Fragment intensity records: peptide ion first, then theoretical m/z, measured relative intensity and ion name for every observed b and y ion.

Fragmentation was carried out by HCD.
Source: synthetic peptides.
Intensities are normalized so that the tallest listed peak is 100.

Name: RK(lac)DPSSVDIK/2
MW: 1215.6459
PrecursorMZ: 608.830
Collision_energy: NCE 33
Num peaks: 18
147.113 41 y1
260.197 35 y2
328.672 1 b5++
357.224 1 b2
372.188 1 b6++
375.224 6 y3
421.722 1 b7++
472.251 42 b3
474.292 2 y4
479.235 2 b8++
561.324 1 y5
656.336 5 b5
743.368 11 b6
745.409 12 y7
842.437 8 b7
860.436 1 y8
957.464 100 b8
1070.548 10 b9

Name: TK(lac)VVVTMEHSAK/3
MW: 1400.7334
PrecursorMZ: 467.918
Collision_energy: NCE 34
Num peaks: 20
147.113 34 y1
201.123 20 b3++
218.150 11 y2
221.624 7 y4++
300.192 17 b5++
302.171 100 b2
305.182 34 y3
351.666 4 y6++
401.239 91 b3
402.189 18 y7++
442.241 41 y4
451.724 11 y8++
500.308 39 b4
501.258 8 y9++
571.283 40 y5
599.376 5 b5
702.324 39 y6
803.372 90 y7
902.440 61 y8
1001.508 21 y9

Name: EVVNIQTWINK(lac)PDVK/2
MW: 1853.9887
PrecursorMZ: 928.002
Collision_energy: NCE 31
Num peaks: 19
147.113 79 y1
229.118 100 b2
246.181 44 y2
328.187 31 b3
361.208 3 y3
443.256 4 y7++
458.261 97 y4
555.314 11 b5
658.377 25 y5
699.375 11 b11++
772.420 48 y6
885.504 19 y7
1071.583 22 y8
1172.631 36 y9
1300.690 14 y10
1397.742 3 b11
1413.774 12 y11
1527.817 5 y12
1626.885 6 y13

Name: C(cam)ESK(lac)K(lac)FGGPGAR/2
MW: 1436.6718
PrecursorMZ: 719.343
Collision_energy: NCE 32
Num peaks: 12
175.119 46 y1
246.156 10 y2
303.178 30 y3
400.230 21 y4
457.252 30 y5
514.273 87 y6
574.807 12 y10++
661.342 100 y7
861.458 75 y8
1061.574 11 y9
1148.606 35 y10
1277.648 2 y11

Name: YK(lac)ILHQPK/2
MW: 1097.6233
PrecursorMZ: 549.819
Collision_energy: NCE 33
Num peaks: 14
147.113 27 y1
244.166 47 y2
364.187 86 b2
372.224 13 y3
428.240 4 b6++
468.287 38 y7++
477.271 32 b3
509.283 28 y4
590.355 4 b4
622.367 42 y5
727.414 14 b5
735.451 100 y6
855.472 21 b6
935.567 18 y7